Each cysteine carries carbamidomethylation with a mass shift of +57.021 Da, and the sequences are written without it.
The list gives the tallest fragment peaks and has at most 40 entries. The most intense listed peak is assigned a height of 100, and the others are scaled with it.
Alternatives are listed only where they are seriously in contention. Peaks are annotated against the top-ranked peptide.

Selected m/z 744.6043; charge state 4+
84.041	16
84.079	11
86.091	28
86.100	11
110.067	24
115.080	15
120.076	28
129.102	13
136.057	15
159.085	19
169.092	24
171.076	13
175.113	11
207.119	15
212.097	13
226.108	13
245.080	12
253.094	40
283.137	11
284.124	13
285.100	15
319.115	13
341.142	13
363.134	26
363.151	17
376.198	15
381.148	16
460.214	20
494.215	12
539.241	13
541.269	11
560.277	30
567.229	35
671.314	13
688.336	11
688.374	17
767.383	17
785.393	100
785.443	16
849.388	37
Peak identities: 785.393 is y_8-CH4SO; 253.094 is b_2; 849.388 is y_8; 567.229 is b_4; 560.277 is y_6-CH4SO; 363.134 is b_3-H2O; 381.148 is b_3; 284.124 is b_4^2+; 688.336 is y_7-CH4SO
Candidate peptides:
1) HDQWKPAVWDEQTSSFAIPQGTM[+15.9949]GSR (confidence 0.60)
Precursor neutral mass: 2974.388 Da

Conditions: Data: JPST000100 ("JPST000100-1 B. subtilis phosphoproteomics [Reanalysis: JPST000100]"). The specimen is from Bacillus subtilis. Recorded for this sample: extract: phosphopeptide enrichment. enzyme=trypsin. Instrument: TripleTOF 5600.